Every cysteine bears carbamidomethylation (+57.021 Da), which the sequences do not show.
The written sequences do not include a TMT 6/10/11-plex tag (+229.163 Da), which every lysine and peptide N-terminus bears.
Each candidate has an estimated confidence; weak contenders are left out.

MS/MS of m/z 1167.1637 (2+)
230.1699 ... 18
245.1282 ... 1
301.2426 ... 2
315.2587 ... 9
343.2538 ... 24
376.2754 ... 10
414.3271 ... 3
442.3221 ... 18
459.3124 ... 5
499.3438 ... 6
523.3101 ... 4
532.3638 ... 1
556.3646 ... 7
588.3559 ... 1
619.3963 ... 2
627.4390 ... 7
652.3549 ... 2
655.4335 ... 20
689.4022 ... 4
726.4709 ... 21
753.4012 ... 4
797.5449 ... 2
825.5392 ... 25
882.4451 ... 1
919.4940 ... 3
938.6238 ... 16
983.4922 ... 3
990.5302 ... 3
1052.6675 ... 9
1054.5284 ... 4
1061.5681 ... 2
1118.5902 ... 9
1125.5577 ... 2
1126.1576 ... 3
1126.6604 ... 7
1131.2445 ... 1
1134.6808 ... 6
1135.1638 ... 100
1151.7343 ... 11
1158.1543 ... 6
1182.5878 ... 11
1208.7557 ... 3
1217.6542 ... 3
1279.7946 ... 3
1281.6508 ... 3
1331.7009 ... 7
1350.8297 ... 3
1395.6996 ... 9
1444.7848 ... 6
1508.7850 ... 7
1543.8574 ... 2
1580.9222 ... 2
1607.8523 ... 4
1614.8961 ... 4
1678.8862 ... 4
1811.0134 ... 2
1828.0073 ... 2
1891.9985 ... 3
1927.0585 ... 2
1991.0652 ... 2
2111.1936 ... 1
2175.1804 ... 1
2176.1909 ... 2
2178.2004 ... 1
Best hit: IVGGVAVINVGAATETEM[+15.9949]K
Confidence: high
Mods: oxidation on M18
Chemical formula: C96[13C]8H179N23[15N]2O32S
Theoretical neutral mass: 2332.3078 Da
Error: +2.2 ppm
Bond coverage: 18 of 18
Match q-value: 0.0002
Taxon: Oceanidesulfovibrio marinus
Neutral mass: 2332.313 Da
Fragment assignments:
230.1699,tag ion
315.2587,a1
343.2538,b1
376.2754,y1
414.3271,a2
442.3221,b2
459.3124,y2-CH4SO
499.3438,b3
523.3101,y2
556.3646,b4
588.3559,y3-CH4SO
627.4390,a5
652.3549,y3
655.4335,b5
689.4022,y4-CH4SO
726.4709,b6
753.4012,y4
797.5449,a7
825.5392,b7
882.4451,y5
919.4940,y6-CH4SO
938.6238,b8
983.4922,y6
990.5302,y7-CH4SO
1052.6675,b9
1054.5284,y7
1061.5681,y8-CH4SO
1118.5902,y9-CH4SO
1125.5577,y8
1135.1638,parent-CH4SO²⁺
1151.7343,b10
1158.1543,parent-H2O²⁺
1182.5878,y9
1208.7557,b11
1217.6542,y10-CH4SO
1279.7946,b12
1281.6508,y10
1331.7009,y11-CH4SO
1350.8297,b13
1395.6996,y11
1444.7848,y12-CH4SO
1508.7850,y12
1543.8574,y13-CH4SO
1580.9222,b15
1607.8523,y13
1614.8961,y14-CH4SO
1678.8862,y14
1811.0134,b17
1828.0073,y17-CH4SO
1891.9985,y17
1927.0585,y18-CH4SO
1991.0652,y18

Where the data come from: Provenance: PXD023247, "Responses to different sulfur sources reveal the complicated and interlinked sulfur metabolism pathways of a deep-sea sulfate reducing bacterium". Material from Oceanidesulfovibrio marinus was analysed. Enzyme used for proteolysis: trypsin. The mass spectrometer used was Q Exactive Plus, with HCD as the fragmentation method.